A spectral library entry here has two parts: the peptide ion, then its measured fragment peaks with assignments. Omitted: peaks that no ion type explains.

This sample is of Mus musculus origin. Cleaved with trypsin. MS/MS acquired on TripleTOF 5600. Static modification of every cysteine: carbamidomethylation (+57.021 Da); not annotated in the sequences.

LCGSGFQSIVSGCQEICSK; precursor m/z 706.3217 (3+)
<peaks>
120.082 ... 16 <imm F>
234.146 ... 19 <y_2>
258.110 ... 16 <int QE>
289.095 ... 16 <int CQ>
394.173 ... 84 <y_3>
418.174 ... 23 <b_4>
475.191 ... 43 <b_5>
489.242 ... 17 <y_4-H2O>
507.264 ... 64 <y_4>
526.215 ... 14 <y_9-NH3++>
584.272 ... 11 <y_10++>
622.271 ... 45 <b_6>
636.301 ... 61 <y_5>
747.325 ... 16 <y_6-NH3>
750.331 ... 23 <b_7>
764.350 ... 29 <y_6>
819.343 ... 74 <b_8-H2O>
837.365 ... 39 <b_8>
924.376 ... 42 <y_7>
932.429 ... 26 <b_9-H2O>
950.448 ... 48 <b_9>
981.410 ... 90 <y_8>
1050.434 ... 23 <y_9-H2O>
1068.446 ... 16 <y_9>
1167.513 ... 100 <y_10>
1280.614 ... 14 <y_11>
1367.606 ... 10 <y_12>
</peaks>
Certainty: confident

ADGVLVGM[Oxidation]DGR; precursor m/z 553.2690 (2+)
<peaks>
232.142 ... 17 <y_2>
272.123 ... 17 <int DGV>
315.169 ... 26 <a_4>
343.163 ... 35 <b_4>
456.248 ... 13 <b_5>
494.206 ... 9 <y_4>
551.227 ... 73 <y_5>
555.314 ... 26 <b_6>
586.299 ... 26 <y_6-CH4SO>
650.300 ... 52 <y_6>
699.378 ... 43 <y_7-CH4SO>
763.375 ... 100 <y_7>
</peaks>
Certainty: confident

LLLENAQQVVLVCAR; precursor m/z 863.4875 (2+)
<peaks>
246.160 ... 29 <y_2>
618.337 ... 100 <y_5>
816.473 ... 58 <y_7>
944.548 ... 43 <y_8>
1072.588 ... 76 <y_9>
1143.612 ... 51 <y_10>
1257.696 ... 61 <y_11>
</peaks>
Certainty: confident